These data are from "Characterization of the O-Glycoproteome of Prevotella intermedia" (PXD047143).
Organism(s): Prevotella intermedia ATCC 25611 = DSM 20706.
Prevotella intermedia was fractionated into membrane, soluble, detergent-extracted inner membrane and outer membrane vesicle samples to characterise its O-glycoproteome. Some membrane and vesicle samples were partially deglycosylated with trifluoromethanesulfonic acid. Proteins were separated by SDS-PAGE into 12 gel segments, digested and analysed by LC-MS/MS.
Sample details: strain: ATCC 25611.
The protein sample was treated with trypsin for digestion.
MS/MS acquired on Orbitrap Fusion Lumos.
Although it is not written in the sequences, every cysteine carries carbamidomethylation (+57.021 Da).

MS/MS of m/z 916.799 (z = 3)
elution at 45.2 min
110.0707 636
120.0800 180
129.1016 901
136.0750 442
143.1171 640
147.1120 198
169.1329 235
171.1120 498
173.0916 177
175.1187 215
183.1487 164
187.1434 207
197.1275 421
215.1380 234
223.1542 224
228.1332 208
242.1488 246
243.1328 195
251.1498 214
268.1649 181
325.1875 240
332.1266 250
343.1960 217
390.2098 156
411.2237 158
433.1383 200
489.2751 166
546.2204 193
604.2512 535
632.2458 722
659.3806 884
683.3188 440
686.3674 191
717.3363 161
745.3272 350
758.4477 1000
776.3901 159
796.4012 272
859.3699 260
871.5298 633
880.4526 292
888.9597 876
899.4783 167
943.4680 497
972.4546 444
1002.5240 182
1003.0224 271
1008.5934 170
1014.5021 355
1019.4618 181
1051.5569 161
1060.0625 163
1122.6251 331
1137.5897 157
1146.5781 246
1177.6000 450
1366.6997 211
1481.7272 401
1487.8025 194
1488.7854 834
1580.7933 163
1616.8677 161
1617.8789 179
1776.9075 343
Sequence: MAEYHIGGIPVVDEDNHLVGIVTNR
Reliability: high
Modified residues: none | Backbone bonds with an ion: 16 of 24 | Protein match: Inosine-5'-monophosphate dehydrogenase (guaB, A0A0S3ULB8) | Measured neutral mass: 2747.375 Da
Marked peaks:
- imm H, 110.0707
- imm Y, 136.0750
- internal-IG-CO, 143.1171
- internal-PV-CO, 169.1329
- internal-IG, 171.1120
- y1, 175.1187
- internal-PV, 197.1275
- internal-HI-CO, 223.1542
- internal-IGG, 228.1332
- internal-HI, 251.1498
- internal-GIP, 268.1649
- internal-GGIP, 325.1875
- b3, 332.1266
- y3, 390.2098
- internal-PVVD, 411.2237
- y4, 489.2751
- a5, 604.2512
- b5, 632.2458
- y6, 659.3806
- a6, 717.3363
- b6, 745.3272
- y7, 758.4477
- b8, 859.3699
- y8, 871.5298
- y16-NH3++, 880.4526
- y16++, 888.9597
- b9, 972.4546
- y19++, 1002.5240
- y19++ isotope, 1003.0224
- y9, 1008.5934
- y10, 1122.6251
- y12, 1366.6997
- y13, 1481.7272
- y14, 1580.7933
- y16, 1776.9075